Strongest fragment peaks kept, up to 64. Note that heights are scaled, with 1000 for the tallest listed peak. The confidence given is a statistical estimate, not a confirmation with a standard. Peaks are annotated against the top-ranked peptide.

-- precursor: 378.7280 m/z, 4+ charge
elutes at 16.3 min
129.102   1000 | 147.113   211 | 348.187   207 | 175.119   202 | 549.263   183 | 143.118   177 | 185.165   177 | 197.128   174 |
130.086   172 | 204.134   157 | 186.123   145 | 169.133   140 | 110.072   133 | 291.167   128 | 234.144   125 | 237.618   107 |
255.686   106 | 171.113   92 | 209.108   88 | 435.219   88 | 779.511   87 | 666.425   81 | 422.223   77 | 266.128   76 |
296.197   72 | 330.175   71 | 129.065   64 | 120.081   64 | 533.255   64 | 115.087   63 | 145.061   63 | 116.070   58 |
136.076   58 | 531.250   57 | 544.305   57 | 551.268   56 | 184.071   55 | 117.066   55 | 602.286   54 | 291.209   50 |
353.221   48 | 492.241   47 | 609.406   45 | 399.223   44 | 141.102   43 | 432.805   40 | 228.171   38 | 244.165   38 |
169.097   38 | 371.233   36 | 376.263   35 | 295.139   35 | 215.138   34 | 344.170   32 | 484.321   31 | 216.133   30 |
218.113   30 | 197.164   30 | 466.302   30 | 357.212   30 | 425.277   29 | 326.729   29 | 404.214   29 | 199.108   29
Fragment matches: y1-18 (129.102), y1-17 (130.086), y1 (147.113), b2-17 (169.097), b2 (186.123), y2 (204.134), y5-18^2+ (209.108), y5^2+ (218.113), y6-18^2+ (237.618), y7-18^2+ (266.128), y3 (291.167), internal PVV (296.197), y4-18 (330.175), y4 (348.187), y5 (435.219), internal PVVIG (466.302), y6 (492.241), y7-18 (531.250), y7 (549.263), y8-18 (602.286), b6 (609.406), b8 (779.511)
Leading candidate: GKKPVVIGIAGGSGSGK (confident, 99%)
Modified residues: none | Chemical formula: C66H118N20O20 | Calculated mass: 1510.8831 Da | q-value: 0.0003 | Taxon: Priestia megaterium | Observed mass: 1510.883 Da | Order taken from the database: G1-K2, K3-V6, I7-G8, I9-A10

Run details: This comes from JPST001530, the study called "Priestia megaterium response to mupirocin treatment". Origin (species): Priestia megaterium NBRC 15308 = ATCC 14581. Recorded for this sample: strain: NBRC 15308 (ATCC 14581). Peptides were produced with trypsin as the protease. Spectrometer: Q Exactive.